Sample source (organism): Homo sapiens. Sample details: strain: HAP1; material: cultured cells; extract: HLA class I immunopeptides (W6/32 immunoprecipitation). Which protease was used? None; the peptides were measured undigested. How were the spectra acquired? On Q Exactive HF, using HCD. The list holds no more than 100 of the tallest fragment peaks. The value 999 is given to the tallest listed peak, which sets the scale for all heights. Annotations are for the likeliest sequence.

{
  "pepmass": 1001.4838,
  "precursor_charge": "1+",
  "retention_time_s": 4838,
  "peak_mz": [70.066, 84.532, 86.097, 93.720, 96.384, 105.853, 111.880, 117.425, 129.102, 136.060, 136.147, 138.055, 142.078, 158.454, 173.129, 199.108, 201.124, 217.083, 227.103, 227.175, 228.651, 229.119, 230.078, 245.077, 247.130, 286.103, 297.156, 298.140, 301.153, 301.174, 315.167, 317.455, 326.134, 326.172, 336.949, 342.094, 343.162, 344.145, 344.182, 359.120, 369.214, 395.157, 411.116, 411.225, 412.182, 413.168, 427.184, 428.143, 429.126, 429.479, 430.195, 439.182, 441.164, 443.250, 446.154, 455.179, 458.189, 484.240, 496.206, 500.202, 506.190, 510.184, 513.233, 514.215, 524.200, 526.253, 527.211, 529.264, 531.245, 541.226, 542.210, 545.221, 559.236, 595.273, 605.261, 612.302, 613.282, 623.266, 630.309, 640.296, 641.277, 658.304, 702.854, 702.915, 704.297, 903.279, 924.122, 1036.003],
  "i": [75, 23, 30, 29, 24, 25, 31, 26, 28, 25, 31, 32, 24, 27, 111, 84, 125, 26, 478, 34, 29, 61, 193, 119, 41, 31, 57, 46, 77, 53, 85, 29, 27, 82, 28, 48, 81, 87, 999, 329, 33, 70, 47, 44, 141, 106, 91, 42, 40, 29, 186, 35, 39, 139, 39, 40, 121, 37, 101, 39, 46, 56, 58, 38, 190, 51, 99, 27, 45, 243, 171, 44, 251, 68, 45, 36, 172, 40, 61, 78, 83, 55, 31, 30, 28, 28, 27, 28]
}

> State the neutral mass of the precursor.
By the relation M = (m/z − 1.00728) × 1, M is 1000.477 Da.

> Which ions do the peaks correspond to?
247.130 -> y(2); 344.182 -> y(3); 443.250 -> y(4); 201.124 -> b(2); 315.167 -> b(3); 430.195 -> b(4); 559.236 -> b(5); 658.304 -> b(6); 229.119 -> y(2)-H2O; 326.172 -> y(3)-H2O; 412.182 -> b(4)-H2O; 413.168 -> b(4)-NH3; 541.226 -> b(5)-H2O; 542.210 -> b(5)-NH3; 640.296 -> b(6)-H2O; 641.277 -> b(6)-NH3; 173.129 -> a(2); 531.245 -> a(5); 630.309 -> a(6); 326.134 -> internal DEV-H2O; 343.162 -> internal LND; 344.145 -> internal DEV; 359.120 -> internal NDE; 458.189 -> internal NDEV; 70.066 -> immonium P; 86.097 -> immonium L/I

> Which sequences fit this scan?
SLNDEVPEV (confidence 0.99)

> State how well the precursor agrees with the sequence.
m/z (calc) = 1001.4786; error = +5.2 ppm.

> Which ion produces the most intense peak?
Peak m/z 344.182 -> y(3): the last 3 residues (PEV), charge 1+.

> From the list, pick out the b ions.
b2, b3, b4, b5 and b6.